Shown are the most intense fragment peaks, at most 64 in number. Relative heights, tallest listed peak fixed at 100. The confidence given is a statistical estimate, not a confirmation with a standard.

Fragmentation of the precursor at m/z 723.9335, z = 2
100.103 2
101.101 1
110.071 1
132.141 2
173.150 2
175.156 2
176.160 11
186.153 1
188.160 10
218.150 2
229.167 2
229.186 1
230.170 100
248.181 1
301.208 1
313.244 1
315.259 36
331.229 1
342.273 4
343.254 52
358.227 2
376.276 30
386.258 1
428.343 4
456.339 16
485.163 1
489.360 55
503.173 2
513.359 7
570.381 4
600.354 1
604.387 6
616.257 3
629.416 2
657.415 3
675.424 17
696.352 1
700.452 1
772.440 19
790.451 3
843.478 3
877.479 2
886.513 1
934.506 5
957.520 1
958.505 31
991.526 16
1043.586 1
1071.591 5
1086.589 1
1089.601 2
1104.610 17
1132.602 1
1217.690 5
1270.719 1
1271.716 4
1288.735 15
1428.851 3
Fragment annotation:
* 376.276 = y1 +K(+229.16)
* 489.360 = y2 +I
* 604.387 = y3 +D
* 675.424 = y4 +A
* 790.451 = y5 +D
* 877.479 = y6 +S
* 934.506 = y7 +G
* 991.526 = y8 +G
* 1104.610 = y9 +I
* 343.254 = b1 +(+229.16)-I
* 456.339 = b2 +I
* 513.359 = b3 +G
* 570.381 = b4 +G
* 657.415 = b5 +S
* 772.440 = b6 +D
* 843.478 = b7 +A
* 958.505 = b8 +D
* 1071.591 = b9 +I
* 315.259 = a1
* 428.343 = a2
* 629.416 = a5
* 230.170 = whole tag
Peptide candidates:
  (+229.16)-IIGGSDADIK(+229.16)	0.99
PTMs: a TMT 6/10/11-plex tag on the N-terminus and a TMT 6/10/11-plex tag on K10; Elemental formula: C58[13C]8H113N13[15N]2O20; Monoisotopic mass: 1445.8495 Da; Precursor error: +2.0 ppm; Matched intensity: 82%; Cleavages seen: 9 of 9; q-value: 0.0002; Neutral mass: 1445.852 Da

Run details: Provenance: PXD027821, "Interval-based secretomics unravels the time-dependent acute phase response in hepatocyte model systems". Sample source (organism): Homo sapiens. Sample details: material: secretome (cell culture supernatant). The proteins had been digested by trypsin. The instrument in this experiment was Q Exactive.